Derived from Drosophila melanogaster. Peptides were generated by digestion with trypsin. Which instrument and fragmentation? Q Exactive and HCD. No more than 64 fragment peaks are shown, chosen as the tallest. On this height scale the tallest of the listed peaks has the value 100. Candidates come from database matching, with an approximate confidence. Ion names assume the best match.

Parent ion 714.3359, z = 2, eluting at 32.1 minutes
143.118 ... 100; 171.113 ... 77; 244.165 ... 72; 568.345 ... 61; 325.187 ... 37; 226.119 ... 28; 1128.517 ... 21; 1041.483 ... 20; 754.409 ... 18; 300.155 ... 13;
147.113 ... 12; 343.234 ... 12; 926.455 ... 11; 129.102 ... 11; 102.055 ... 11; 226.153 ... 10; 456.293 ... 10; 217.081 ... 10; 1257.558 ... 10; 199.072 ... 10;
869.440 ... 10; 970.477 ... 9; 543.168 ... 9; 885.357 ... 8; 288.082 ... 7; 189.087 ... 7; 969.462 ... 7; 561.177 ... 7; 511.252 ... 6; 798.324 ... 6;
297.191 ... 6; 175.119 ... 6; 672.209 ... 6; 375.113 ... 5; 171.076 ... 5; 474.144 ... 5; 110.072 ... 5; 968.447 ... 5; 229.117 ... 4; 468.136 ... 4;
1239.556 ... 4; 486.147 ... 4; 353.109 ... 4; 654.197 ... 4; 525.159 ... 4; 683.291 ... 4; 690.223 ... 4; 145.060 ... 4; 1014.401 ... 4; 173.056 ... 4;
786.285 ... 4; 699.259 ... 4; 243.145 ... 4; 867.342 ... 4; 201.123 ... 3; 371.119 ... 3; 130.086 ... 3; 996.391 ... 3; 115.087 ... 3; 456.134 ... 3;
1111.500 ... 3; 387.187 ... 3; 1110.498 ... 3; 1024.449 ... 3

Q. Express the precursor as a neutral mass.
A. The expression (m/z − 1.00728) × 2 evaluates to 1426.657 Da.

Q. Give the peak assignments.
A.
- y1 +K, 147.113
- y2 +P, 244.165
- y3 +V, 343.234
- y5 +PQ, 568.345
- y7 +GE, 754.409
- y8 +D, 869.440
- y9 +G, 926.455
- y10 +N[Deamidated], 1041.483
- y11 +S, 1128.517
- y12 +E, 1257.558
- b2 +AV, 171.113
- b3 +E, 300.155
- b4 +S, 387.187
- y1-H2O, 129.102
- y1-NH3, 130.086
- y2-H2O, 226.153
- y10-NH3, 1024.449
- y11-H2O, 1110.498
- y12-H2O, 1239.556
- a2, 143.118
- int(N[Deamidated]G-CO), 145.060
- int(N[Deamidated]G), 173.056
- int(ES-CO), 189.087
- int(ES-H2O), 199.072
- int(VE-CO), 201.123
- int(ES), 217.081
- int(PQ), 226.119
- int(VE), 229.117
- int(N[Deamidated]GD), 288.082
- int(PQV), 325.187
- int(SN[Deamidated]GD), 375.113
- immonium E, 102.055
- y11-H2O M+1, 1111.500

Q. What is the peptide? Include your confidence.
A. AVESN[Deamidated]GDGEPQVPK
ID confidence: very strong, 99%
Close rivals: -